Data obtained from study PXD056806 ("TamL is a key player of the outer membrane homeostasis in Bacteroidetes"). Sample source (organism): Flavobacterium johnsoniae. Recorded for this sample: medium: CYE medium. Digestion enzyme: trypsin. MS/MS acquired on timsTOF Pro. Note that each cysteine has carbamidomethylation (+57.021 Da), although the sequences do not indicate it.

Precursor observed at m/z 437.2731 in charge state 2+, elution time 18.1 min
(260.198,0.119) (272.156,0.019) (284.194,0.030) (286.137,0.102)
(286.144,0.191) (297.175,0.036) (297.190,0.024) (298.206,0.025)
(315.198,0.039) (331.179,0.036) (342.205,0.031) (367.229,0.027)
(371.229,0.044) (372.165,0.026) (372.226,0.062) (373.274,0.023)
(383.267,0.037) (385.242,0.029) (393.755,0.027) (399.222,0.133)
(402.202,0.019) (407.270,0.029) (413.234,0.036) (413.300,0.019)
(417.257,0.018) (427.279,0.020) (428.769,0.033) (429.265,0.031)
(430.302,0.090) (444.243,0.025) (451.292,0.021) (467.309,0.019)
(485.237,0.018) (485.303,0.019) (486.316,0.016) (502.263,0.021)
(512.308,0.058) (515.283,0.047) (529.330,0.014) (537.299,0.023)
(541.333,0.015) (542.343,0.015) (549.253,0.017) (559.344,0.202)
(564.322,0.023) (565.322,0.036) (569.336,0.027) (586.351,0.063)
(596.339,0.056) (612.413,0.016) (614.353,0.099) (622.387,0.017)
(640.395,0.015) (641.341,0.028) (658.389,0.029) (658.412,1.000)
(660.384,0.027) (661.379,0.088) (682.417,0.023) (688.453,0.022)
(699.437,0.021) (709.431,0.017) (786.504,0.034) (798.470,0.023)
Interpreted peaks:
658.41: y6
559.34: y5
399.22: int VEGL
260.20: y2
286.14: int VEG
614.35: b6
430.30: y4
586.35: a6
596.34: b6-H2O
315.20: b3
786.50: y7
284.19: int GLI
385.24: y7-NH3 2+
393.76: y7 2+
444.24: b4
297.19: b3-H2O
373.27: y3
709.43: b7-H2O
541.33: y5-H2O
640.40: y6-H2O
Possible identities:
* SKVEGLIK (confidence 0.99)
Theoretical neutral mass: 872.5331 Da
Precursor mass error: -1.7 ppm
Bond coverage: 6 of 7
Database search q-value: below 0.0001
Protein match: Outer membrane protein assembly factor BamA (BKM63_09440, A0A1J7BTF1)
Location: 149-156
Taxon: Flavobacterium johnsoniae
Order taken from the database: I7-K8